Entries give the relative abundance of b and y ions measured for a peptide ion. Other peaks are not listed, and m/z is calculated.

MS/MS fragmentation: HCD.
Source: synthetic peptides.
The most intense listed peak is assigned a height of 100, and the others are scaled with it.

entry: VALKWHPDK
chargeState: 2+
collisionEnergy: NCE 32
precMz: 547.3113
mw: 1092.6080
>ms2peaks
[147.113,26] y1
[171.113,46] b2
[262.140,17] y2
[284.197,6] b3
[359.193,100] y3
[368.219,2] b6 2+
[405.716,13] y6 2+
[412.292,5] b4
[462.259,41] y7 2+
[474.259,16] b8 2+
[496.251,19] y4
[497.777,52] y8 2+
[598.371,12] b5
[682.331,50] y5
[735.430,35] b6
[810.426,44] y6
[923.510,37] y7
[947.510,6] b8
[994.547,13] y8

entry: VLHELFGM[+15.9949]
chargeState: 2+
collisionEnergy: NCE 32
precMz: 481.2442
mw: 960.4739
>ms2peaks
[166.053,100] y1
[213.160,6] b2
[223.075,92] y2
[350.219,36] b3
[370.143,13] y3
[479.261,67] b4
[592.345,44] b5
[739.414,17] b6
[749.329,5] y6
[796.435,23] b7
[862.413,4] y7

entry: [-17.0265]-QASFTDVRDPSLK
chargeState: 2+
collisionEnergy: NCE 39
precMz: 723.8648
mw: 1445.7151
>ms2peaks
[147.113,67] y1
[183.076,4] b2
[260.197,44] y2
[270.108,12] b3
[347.229,25] y3
[407.743,6] y7 2+
[417.177,12] b4
[444.282,95] y4
[518.225,14] b5
[559.309,4] y5
[633.251,8] b6
[715.410,8] y6
[814.478,36] y7
[888.421,15] b8
[929.505,16] y8
[1003.448,100] b9
[1030.553,17] y9
[1187.533,17] b11

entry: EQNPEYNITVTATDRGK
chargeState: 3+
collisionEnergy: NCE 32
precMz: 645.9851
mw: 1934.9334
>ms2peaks
[147.113,13] y1
[258.108,33] b2
[324.177,4] y6 2+
[360.235,17] y3
[372.151,9] b3
[374.701,11] y7 2+
[424.235,6] y8 2+
[474.759,10] y9 2+
[475.262,10] y4
[531.301,4] y10 2+
[576.310,26] y5
[588.323,10] y11 2+
[598.247,3] b5
[647.347,39] y6
[669.854,27] y12 2+
[734.376,12] y13 2+
[748.395,100] y7
[761.310,3] b6
[782.902,100] y14 2+
[839.923,25] y15 2+
[847.463,53] y8
[875.353,8] b7
[948.511,84] y9
[988.437,3] b8
[1061.595,16] y10
[1089.485,3] b9
[1175.638,22] y11
[1338.701,17] y12
[1467.744,4] y13

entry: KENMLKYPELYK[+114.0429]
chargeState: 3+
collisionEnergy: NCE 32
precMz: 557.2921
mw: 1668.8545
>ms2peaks
[258.145,14] b2
[261.156,77] y1
[372.188,16] b3
[382.203,5] y5 2+
[424.219,50] y2
[454.239,57] b7 2+
[502.765,11] b8 2+
[537.303,9] y3
[567.287,36] b9 2+
[616.312,100] b5
[623.829,57] b10 2+
[649.844,18] y9 2+
[705.360,55] b11 2+
[706.866,7] y10 2+
[744.407,80] b6
[763.398,30] y5
[907.471,59] b7
[1054.557,7] y7
[1133.566,11] b9
[1246.650,11] b10
[1298.681,9] y9

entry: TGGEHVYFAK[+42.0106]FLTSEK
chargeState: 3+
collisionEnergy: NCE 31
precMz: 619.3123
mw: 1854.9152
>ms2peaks
[147.113,26] y1
[159.076,5] b2
[276.155,13] y2
[363.187,23] y3
[447.750,13] y7 2+
[464.235,53] y4
[482.199,10] b5
[577.319,47] y5
[581.268,26] b6
[724.388,100] y6
[744.331,42] b7
[877.941,12] y15 2+
[891.400,33] b8
[894.493,19] y7
[962.437,44] b9
[965.530,26] y8
[1112.599,6] y9
[1132.542,22] b10
[1275.662,5] y10